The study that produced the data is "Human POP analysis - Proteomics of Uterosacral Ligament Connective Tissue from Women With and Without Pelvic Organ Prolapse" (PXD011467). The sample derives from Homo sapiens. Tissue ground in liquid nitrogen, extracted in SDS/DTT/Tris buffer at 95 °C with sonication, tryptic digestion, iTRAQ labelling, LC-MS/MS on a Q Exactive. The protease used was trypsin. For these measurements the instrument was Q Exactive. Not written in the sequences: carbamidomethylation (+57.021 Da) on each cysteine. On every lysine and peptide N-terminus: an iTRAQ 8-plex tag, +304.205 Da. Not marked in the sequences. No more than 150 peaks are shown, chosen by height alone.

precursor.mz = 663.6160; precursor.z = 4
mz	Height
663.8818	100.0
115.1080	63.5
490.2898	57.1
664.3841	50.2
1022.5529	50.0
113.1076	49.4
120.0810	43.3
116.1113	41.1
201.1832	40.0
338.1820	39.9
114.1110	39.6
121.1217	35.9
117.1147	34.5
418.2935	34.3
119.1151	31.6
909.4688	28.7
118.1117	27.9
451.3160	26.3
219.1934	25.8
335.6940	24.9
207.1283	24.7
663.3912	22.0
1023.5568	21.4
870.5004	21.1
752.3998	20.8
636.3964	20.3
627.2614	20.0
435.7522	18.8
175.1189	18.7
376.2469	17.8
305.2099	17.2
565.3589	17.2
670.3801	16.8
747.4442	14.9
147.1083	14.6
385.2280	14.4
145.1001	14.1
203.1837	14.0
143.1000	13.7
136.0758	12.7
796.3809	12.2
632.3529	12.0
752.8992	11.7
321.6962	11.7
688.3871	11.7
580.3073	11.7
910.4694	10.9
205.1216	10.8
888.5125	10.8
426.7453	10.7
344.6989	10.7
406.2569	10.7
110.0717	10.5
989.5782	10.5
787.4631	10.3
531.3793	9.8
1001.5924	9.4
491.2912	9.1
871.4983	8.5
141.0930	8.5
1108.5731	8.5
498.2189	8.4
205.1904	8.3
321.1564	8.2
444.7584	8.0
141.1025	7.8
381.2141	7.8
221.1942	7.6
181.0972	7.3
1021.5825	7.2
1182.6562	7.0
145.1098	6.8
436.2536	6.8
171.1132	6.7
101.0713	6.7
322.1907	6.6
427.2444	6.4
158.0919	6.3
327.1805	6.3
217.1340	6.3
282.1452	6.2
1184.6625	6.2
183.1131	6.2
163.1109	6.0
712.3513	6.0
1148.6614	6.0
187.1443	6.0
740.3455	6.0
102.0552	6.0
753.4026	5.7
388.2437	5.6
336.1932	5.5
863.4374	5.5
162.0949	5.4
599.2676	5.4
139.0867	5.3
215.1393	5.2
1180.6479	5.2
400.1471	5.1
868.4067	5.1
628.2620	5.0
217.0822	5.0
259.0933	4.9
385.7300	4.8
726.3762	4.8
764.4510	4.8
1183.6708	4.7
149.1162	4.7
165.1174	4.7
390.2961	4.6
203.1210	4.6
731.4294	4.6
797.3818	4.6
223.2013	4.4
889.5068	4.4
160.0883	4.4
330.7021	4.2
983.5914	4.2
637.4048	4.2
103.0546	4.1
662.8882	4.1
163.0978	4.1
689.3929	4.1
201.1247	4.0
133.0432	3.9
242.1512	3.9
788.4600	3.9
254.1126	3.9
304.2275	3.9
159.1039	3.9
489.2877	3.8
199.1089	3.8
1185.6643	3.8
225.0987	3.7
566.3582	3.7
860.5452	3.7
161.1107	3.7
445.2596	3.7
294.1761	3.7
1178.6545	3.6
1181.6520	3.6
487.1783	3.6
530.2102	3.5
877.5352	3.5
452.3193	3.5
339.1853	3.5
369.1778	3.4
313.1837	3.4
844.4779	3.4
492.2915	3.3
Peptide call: ANPTVTLFPPSSEELQANK
Probability: 0.99
Molecular formula: C104[13C]14H191N29[15N]2O37
Calculated mass: 2650.4428 Da
Matched intensity: 38%
Bonds covered: 12 of 18
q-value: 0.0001
Order not shown by the fragments: P3-T4, P9-E14
Assigned peaks: 451.3160: y1, 565.3589: y2, 636.3964: y3, 764.4510: y4, 877.5352: y5, 752.3998: y11²⁺, 376.2469: b1, 490.2898: b2, 688.3871: b4, 787.4631: b5, 888.5125: b6, 1001.5924: b7, 1148.6614: b8, 670.3801: b4-H2O, 870.5004: b6-H2O, 983.5914: b7-H2O, 282.1452: internal PPS, 313.1837: internal LQA, 369.1778: internal PPSS, 498.2189: internal PPSSE, 530.2102: internal PSSEE, 627.2614: internal PPSSEE, 101.0713: imm(Q), 102.0552: imm(E), 305.2099: cleaved tag, 113.1076: reporter, 114.1110: reporter, 115.1080: reporter, 116.1113: reporter, 117.1147: reporter, 118.1117: reporter, 119.1151: reporter, 121.1217: reporter, 452.3193: y1 13C, 491.2912: b2 13C, 492.2915: b2 13C2, 566.3582: y2 13C, 628.2620: internal PPSSEE 13C, 637.4048: y3 13C, 689.3929: b4 13C, 752.8992: y11²⁺ 13C, 753.4026: y11²⁺ 13C2, 788.4600: b5 13C, 871.4983: b6-H2O 13C